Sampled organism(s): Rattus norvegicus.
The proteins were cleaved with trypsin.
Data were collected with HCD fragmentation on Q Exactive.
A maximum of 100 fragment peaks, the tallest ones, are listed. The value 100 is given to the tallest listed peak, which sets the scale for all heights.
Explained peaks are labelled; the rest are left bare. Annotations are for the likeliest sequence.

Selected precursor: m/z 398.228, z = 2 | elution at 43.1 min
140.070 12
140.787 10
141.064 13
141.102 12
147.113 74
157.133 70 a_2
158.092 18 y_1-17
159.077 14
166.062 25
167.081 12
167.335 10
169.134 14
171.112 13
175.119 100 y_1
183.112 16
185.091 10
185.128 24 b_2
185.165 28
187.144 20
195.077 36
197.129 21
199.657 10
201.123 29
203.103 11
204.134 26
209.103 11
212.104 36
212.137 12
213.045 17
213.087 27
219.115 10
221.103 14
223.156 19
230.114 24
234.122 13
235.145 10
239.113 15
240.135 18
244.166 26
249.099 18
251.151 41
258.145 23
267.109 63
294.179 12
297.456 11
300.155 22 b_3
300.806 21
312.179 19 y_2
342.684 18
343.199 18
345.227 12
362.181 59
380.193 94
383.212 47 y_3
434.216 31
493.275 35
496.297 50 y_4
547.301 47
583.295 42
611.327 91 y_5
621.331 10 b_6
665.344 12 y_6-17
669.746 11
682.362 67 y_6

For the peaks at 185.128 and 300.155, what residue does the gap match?
Difference 115.027, in line with aspartate (D) (residue mass 115.027).

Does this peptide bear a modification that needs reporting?
No modifications to list.

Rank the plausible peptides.
- LADIAHR [0.99]